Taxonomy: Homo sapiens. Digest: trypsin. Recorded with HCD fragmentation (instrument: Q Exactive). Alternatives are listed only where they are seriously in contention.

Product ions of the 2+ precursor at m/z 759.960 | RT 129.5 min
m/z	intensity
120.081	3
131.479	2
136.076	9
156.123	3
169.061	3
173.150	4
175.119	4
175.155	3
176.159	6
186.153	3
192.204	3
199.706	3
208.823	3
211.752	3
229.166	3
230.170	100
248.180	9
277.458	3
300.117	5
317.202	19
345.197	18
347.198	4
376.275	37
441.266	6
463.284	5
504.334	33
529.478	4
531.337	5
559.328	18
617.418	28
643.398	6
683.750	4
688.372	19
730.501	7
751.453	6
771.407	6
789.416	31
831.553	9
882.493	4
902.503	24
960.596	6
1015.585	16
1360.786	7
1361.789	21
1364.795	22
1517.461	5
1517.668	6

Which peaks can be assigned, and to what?
* 376.275 = y1 +K(tmt)
* 504.334 = y2 +Q
* 617.418 = y3 +I
* 730.501 = y4 +I
* 831.553 = y5 +T
* 960.596 = y6 +E
* 317.202 = b1 +(tmt)-S
* 559.328 = b3 +LE
* 688.372 = b4 +E
* 789.416 = b5 +T
* 902.503 = b6 +I
* 1015.585 = b7 +I
* 771.407 = b5-H2O
* 531.337 = a3
* 751.453 = precursor-NH3++
* 230.170 = tag ion

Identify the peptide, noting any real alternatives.
1. (tmt)-SLEETIIQK(tmt)	99%

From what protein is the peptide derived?
Golgi-specific brefeldin A-resistance guanine nucleotide exchange factor 1 (GBF1, Q92538), residues 946 to 954.

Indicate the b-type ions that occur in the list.
b1, b3, b4, b5, b6 and b7.